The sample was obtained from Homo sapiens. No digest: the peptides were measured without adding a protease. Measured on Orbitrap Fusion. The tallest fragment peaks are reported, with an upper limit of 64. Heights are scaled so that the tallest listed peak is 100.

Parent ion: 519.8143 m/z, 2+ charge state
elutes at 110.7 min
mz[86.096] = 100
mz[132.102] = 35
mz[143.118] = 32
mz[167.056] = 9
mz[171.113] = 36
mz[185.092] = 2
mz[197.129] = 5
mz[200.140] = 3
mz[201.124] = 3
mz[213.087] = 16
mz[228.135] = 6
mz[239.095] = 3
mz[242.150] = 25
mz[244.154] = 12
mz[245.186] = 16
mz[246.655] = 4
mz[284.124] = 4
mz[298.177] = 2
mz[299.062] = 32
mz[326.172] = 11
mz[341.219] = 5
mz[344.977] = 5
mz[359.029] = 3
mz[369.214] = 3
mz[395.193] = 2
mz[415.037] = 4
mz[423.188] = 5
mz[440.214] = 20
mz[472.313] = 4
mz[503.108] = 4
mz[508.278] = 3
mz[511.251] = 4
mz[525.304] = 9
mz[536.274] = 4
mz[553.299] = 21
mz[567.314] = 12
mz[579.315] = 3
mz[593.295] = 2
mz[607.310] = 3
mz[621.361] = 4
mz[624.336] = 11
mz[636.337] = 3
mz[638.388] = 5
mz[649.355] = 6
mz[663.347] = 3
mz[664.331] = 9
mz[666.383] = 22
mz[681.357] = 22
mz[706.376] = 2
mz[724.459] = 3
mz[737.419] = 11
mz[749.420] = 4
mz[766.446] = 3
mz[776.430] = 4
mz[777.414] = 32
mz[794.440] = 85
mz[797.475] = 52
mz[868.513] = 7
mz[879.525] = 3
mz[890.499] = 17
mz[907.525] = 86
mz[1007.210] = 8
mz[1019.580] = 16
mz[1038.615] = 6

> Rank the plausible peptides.
GLAPDLNLLL
Certainty: 99%
Could also be: none in contention

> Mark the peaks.
86.096,immonium L/I
907.525,b9
794.440,b8
797.475,y7
171.113,b2
132.102,y1
777.414,b8-NH3
143.118,a2
242.150,b3
666.383,internal PDLNLL
681.357,b7
553.299,internal PDLNL
440.214,internal PDLN
890.499,b9-NH3
245.186,y2
213.087,internal PD
567.314,b6
326.172,internal PDL
664.331,b7-NH3
868.513,y8
1038.615,prec
228.135,internal LN
341.219,internal LNL
472.313,y4
776.430,b8-H2O
284.124,internal APD
200.140,internal LN-CO
879.525,a9
766.446,a8
663.347,b7-H2O
185.092,internal PD-CO

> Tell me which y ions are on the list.
y1, y2, y4, y7 and y8.

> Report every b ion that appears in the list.
b2, b3, b6, b7, b8 and b9.